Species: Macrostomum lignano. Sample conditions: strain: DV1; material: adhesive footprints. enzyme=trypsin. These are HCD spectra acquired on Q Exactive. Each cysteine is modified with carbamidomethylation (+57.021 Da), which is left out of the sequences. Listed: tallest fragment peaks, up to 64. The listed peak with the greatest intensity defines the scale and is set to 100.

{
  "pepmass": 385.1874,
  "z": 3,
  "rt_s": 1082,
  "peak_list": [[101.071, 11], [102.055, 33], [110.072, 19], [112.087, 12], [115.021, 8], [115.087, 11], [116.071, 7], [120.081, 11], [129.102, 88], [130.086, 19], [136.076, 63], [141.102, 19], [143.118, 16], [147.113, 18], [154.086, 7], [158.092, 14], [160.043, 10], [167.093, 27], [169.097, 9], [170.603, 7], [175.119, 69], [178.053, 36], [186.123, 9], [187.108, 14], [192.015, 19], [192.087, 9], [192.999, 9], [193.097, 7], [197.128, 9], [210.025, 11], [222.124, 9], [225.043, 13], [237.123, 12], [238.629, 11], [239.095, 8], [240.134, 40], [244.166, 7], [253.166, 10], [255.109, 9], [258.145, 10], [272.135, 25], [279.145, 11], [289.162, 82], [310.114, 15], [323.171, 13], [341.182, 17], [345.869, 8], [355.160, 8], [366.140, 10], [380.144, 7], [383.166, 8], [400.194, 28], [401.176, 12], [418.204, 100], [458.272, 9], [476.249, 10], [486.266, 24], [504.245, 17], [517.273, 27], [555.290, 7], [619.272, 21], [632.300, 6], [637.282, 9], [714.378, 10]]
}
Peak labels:
418.204 y3
289.162 y2
175.119 y1
136.076 Imm-Y
240.134 b2-18
102.055 a1
400.194 y3-18
517.273 y4
272.135 y2-17
619.272 b5-18
341.182 b3-18
504.245 b4-18
158.092 y1-17
401.176 y3-17
112.087 Imm-R-17
258.145 b2
637.282 b5
380.144 internal TYD
632.300 y5
Sequence: EKTYDVENR
Confidence: very strong, 99%
Modifications: none
Formula: C48H76N14O19
Calculated monoisotopic mass: 1152.5411 Da
Mass error: -0.6 ppm
Matched intensity: 49%
Backbone bonds with an ion: 6 of 8
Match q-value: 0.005
Neutral mass: 1152.540 Da